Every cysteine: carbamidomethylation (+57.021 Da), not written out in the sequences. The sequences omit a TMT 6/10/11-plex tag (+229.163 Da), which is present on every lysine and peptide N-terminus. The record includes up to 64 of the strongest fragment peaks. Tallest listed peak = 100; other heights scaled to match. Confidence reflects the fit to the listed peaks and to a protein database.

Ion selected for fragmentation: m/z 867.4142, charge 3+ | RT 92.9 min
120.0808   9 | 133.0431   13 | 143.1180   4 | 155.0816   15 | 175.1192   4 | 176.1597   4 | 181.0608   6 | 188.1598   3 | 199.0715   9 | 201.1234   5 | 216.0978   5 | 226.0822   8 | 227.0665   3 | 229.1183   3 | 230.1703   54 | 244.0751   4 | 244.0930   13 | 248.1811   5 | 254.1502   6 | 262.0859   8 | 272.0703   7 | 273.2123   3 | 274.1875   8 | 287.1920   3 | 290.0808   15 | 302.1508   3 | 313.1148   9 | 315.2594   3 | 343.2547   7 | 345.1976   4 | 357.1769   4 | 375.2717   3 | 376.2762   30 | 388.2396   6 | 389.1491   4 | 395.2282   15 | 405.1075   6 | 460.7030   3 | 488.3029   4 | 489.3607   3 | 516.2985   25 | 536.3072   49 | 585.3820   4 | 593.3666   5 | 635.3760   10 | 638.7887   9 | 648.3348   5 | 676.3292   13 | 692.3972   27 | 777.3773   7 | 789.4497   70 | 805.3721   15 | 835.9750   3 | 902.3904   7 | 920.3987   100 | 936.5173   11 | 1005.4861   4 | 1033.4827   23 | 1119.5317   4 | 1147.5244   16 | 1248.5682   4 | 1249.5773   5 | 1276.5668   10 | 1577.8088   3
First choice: GTQCEDINECEVFPGVCK, high, 99%
Modifications: only the fixed ones | Elemental formula: C103[13C]8H176N26[15N]2O37S3 | Theoretical neutral mass: 2599.2122 Da | Error: +3.3 ppm | Share of listed intensity explained: 85% | From protein: Fibrillin-1 (Fbn1, Q61554) | Location: 907-924 | Stretches of unproven order: C10-V12
Annotated peaks: [(120.08, "immonium F"), (133.04, "immonium C(cam)"), (155.08, "internal-PG"), (201.12, "internal-DI-CO"), (216.10, "internal-NE-CO"), (226.08, "internal-NE-H2O"), (229.12, "internal-DI"), (230.17, "cleaved tag"), (244.09, "internal-NE"), (254.15, "internal-PGV"), (262.09, "internal-CE-CO"), (272.07, "internal-CE-H2O"), (287.19, "b1"), (290.08, "internal-CE"), (302.15, "internal-FPG"), (357.18, "internal-INE"), (376.28, "y1"), (388.24, "b2"), (389.15, "internal-CEV"), (395.23, "y5 2+"), (405.11, "internal-CED"), (488.30, "a3"), (516.30, "b3"), (536.31, "y2"), (635.38, "y3"), (648.33, "a4"), (676.33, "b4"), (692.40, "y4"), (777.38, "a5"), (789.45, "y5"), (805.37, "b5"), (902.39, "b6-H2O"), (920.40, "b6"), (936.52, "y6"), (1005.49, "a7"), (1033.48, "b7"), (1119.53, "a8"), (1147.52, "b8"), (1248.57, "a9"), (1249.58, "a9 13C"), (1276.57, "b9")]

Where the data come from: Taxonomy: Mus musculus. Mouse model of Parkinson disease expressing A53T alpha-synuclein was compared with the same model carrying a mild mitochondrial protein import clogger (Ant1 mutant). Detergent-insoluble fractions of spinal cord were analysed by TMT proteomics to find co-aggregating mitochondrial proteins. Experimental condition: material: spinal cord, Triton X-100 insoluble fraction; extract: 0.5% Triton X-100 insoluble fraction. The protease here was trypsin. Acquisition was done on Orbitrap Fusion Lumos.